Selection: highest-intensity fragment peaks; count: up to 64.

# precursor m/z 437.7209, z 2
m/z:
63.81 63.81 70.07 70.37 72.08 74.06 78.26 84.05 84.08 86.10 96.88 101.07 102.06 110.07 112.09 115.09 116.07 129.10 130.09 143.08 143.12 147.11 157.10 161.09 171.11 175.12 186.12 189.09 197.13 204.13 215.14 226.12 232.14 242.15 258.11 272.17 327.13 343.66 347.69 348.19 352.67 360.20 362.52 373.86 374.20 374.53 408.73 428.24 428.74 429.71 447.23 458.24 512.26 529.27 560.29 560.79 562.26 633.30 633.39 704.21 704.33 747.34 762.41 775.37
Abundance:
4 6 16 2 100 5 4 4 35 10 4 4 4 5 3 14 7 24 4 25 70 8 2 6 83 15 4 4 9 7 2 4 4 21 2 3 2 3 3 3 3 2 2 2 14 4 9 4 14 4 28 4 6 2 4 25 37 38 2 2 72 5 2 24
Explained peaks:
175.12 y1 +R
232.14 y2 +G
360.20 y3 +Q
447.23 y4 +S
562.26 y5 +D
633.30 y6 +A
704.33 y7 +A
352.67 y7 2+
775.37 y8 +A
171.11 b2 +VA
242.15 b3 +A
343.66 y7-H2O 2+
143.12 a2
115.09 int AA-CO
143.08 int AA
258.11 int AAD
72.08 V immonium
84.05 Q-NH3 immonium
101.07 Q immonium
112.09 R-NH3 immonium
Putative peptide: VAAADSQGR, confident, 99%
Chemical formula: C34H59N13O14
Precursor error: -3.7 ppm
Matched intensity: 65%
Cleavages seen: 8 of 8
Observed mass: 873.427 Da
Residues the ladder does not order: none

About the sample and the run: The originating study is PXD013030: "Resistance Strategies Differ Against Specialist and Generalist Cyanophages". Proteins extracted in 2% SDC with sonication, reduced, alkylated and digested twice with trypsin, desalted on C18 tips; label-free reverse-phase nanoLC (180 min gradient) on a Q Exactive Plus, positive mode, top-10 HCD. Recorded for this sample: organism: Synechococcus; treatment: cyanophage infection. Peptides were generated by digestion with trypsin. Tandem mass spectra were obtained by HCD.